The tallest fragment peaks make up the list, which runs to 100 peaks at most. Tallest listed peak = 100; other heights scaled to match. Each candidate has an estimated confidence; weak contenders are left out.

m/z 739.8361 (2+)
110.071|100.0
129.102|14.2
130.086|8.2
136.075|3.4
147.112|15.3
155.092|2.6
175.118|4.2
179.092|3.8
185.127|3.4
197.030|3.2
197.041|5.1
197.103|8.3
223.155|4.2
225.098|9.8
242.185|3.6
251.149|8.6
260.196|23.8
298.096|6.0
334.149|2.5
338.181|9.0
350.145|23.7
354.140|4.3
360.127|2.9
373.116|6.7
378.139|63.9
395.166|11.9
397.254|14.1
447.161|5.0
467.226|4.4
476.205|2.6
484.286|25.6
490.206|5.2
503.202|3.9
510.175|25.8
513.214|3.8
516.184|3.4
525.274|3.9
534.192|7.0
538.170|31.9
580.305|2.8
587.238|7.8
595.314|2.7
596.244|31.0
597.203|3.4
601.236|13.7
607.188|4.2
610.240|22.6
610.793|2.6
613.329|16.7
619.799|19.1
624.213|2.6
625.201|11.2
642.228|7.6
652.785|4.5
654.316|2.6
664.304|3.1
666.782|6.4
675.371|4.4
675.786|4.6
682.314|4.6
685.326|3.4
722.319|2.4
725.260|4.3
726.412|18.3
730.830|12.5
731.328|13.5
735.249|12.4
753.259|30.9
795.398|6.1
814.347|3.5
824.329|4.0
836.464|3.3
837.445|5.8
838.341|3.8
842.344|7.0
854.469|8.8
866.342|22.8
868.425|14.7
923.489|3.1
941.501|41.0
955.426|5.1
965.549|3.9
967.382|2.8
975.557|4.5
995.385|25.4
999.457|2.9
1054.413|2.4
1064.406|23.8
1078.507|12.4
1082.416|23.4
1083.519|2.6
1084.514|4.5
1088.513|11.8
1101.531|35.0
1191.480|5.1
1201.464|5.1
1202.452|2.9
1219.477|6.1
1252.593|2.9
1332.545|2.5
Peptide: (-17.03)-QEHC(+57.02)SQLESHLK
Conf.: secure
Next best: none
Modifications: cyclisation to pyroglutamate on the N-terminus and carbamidomethylation on C4
Elemental formula: C61H95N19O22S
Calculated monoisotopic mass: 1477.6620 Da
Mass error: -2.9 ppm
Intensity explained: 76%
Cleavages seen: 10 of 11
Protein match: Early endosome antigen 1 (EEA1, Q15075)
Residues: 701-712
Protein's organism: Homo sapiens
Observed mass: 1477.658 Da
Residues whose order the peaks leave open: Q1-E2
Assignments: imm(H) at 110.071 | y1-H2O at 129.102 | y1-NH3 at 130.086 | y1 at 147.112 | internal-SH-CO at 197.103 | internal-HL-CO at 223.155 | internal-SH at 225.098 | y2-H2O at 242.185 | internal-HL at 251.149 | y2 at 260.196 | internal-HC(+57.02) at 298.096 | internal-SHL at 338.181 | a3 at 350.145 | internal-ESH at 354.140 | b3-H2O at 360.127 | b3 at 378.139 | y3 at 397.254 | internal-LESH at 467.226 | y4 at 484.286 | a4 at 510.175 | b4 at 538.170 | y5-H2O at 595.314 | a5 at 597.203 | b10-H2O++ at 601.236 | b5-H2O at 607.188 | b10++ at 610.240 | y10-H2O++ at 610.793 | y5 at 613.329 | y10++ at 619.799 | b5 at 625.201 | b11++ at 666.782 | a6 at 725.260 | y6 at 726.412 | parent-H2O++ at 730.830 | parent-NH3++ at 731.328 | b6-H2O at 735.249 | b6 at 753.259 | y7-H2O at 836.464 | y7-NH3 at 837.445 | y7 at 854.469 | b7 at 866.342 | y8-H2O at 923.489 | y8 at 941.501 | b8 at 995.385 | b9-H2O at 1064.406 | b9 at 1082.416 | y9-H2O at 1083.519 | y9-NH3 at 1084.514 | y9 at 1101.531 | a10 at 1191.480 | b10-H2O at 1201.464 | b10-NH3 at 1202.452 | b10 at 1219.477

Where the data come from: The sample was sourced from Homo sapiens. Sample details: strain: HEK293; material: cells; extract: total proteome; method: SILAC labelling; fraction: 12. Protease used: trypsin. The fragments were produced by HCD.